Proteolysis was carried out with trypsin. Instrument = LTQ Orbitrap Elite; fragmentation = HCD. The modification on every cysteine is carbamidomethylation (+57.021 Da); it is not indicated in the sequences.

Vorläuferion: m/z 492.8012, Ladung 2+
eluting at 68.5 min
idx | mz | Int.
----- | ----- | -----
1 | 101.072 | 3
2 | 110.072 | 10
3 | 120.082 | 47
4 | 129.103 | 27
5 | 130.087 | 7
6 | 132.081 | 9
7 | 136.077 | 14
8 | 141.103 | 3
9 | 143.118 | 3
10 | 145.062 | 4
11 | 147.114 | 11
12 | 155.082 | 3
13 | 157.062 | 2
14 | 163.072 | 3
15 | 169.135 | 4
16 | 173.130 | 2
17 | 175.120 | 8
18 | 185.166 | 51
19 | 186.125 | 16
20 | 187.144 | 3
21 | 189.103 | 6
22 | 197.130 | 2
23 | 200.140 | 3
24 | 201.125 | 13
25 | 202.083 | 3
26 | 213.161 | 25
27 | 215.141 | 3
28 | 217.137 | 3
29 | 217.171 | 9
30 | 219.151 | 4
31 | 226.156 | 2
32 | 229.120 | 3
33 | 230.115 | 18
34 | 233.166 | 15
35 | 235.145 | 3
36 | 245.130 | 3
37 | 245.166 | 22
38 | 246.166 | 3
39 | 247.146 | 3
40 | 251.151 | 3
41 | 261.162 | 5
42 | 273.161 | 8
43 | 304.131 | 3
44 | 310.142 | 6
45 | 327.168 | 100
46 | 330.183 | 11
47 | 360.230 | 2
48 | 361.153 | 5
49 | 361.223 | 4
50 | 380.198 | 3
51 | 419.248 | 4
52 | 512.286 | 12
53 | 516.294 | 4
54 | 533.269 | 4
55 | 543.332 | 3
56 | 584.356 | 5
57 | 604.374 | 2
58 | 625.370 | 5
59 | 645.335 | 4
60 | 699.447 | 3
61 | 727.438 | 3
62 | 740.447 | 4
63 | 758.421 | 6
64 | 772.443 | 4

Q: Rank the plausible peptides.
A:
  IVFLGKPPN (almost certain, 98%)

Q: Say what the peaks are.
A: 327.168 y(3); 185.166 a(2); 120.082 imm. F; 213.161 b(2); 230.115 y(2); 186.125 internal GK; 233.166 internal FL-CO; 512.286 y(5); 310.142 y(3)-NH3; 625.370 y(6); 261.162 internal FL; 219.151 internal VF-CO; 772.443 y(7); 247.146 internal VF; 226.156 internal KP; 360.230 b(3)

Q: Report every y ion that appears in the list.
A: y2, y3, y5, y6 and y7.

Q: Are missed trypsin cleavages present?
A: Zero.